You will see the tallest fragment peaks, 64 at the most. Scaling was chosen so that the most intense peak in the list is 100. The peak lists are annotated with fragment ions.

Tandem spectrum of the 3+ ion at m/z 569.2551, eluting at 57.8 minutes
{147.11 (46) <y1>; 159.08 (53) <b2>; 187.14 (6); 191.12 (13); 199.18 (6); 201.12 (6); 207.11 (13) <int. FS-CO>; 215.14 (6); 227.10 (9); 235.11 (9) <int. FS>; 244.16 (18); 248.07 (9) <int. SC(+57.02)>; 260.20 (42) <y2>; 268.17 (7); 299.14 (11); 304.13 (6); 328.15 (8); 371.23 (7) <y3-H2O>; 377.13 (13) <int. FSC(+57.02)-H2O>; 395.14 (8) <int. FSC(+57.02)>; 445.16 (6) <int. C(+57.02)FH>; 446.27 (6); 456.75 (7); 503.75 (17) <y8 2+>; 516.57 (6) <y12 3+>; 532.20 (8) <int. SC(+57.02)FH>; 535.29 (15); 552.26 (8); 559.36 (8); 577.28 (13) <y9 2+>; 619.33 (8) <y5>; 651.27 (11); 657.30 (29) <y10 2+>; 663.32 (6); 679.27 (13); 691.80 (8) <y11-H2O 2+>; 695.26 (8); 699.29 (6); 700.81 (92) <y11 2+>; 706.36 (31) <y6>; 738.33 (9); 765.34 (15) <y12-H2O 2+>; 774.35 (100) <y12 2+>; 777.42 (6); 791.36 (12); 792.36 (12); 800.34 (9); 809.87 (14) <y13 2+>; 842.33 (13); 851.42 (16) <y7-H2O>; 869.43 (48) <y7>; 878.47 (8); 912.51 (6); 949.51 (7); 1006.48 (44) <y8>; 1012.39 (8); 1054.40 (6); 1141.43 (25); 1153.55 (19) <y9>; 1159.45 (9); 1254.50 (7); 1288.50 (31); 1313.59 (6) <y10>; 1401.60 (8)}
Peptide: SAFSC(+57.02)FHYSTEEIK (0.99)
Mods: carbamidomethylation on C5
Formula: C76H108N18O25S
Share of listed intensity explained: 66%
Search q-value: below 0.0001
Protein match: Mitochondrial intermembrane space import and assembly protein 40 (CHCHD4, Q8N4Q1)
Position in protein: 70-83
Taxon: Homo sapiens

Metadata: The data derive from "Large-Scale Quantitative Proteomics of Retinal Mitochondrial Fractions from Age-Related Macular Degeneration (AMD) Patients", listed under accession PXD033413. Taxonomy: Homo sapiens. Digestion was done with trypsin. Spectra were acquired on Orbitrap Fusion Lumos.